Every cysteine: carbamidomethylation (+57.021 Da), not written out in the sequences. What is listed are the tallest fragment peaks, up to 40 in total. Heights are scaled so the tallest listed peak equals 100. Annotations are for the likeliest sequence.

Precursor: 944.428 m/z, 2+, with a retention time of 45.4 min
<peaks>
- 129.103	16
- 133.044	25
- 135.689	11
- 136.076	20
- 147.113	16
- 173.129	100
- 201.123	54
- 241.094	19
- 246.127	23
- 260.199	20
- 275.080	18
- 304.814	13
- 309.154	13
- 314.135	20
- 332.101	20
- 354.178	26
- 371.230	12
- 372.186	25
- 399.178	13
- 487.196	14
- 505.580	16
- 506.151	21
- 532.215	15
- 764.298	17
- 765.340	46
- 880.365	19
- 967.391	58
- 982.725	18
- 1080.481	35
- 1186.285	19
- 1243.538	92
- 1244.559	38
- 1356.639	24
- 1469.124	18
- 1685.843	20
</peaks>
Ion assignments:
mz,ion
147.11,y1 +K
260.20,y2 +I
765.34,y6
880.37,y7 +D
967.39,y8 +S
1080.48,y9 +I
1243.54,y10 +Y
1356.64,y11 +I
201.12,b2 +SL
372.19,b4 +GN
532.22,b5 +C
129.10,y1-H2O
371.23,y3-H2O
354.18,b4-H2O
173.13,a2
275.08,NC internal
332.10,GNC internal
506.15,SCEE internal
133.04,C(cam) immonium
136.08,Y immonium
Match: SLGNCIYISDSCEEIK
Certainty: 99%
Mods: only the fixed ones
Calculated monoisotopic mass: 1886.8390 Da
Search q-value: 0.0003
Measured neutral mass: 1886.841 Da
Residues whose order the peaks leave open: S1-L2, G3-N4, S11-E14

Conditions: The sample: organism: Treponema pedis; material: cell pellet. Peptides were produced with trypsin as the protease. The measurements were made on Q Exactive.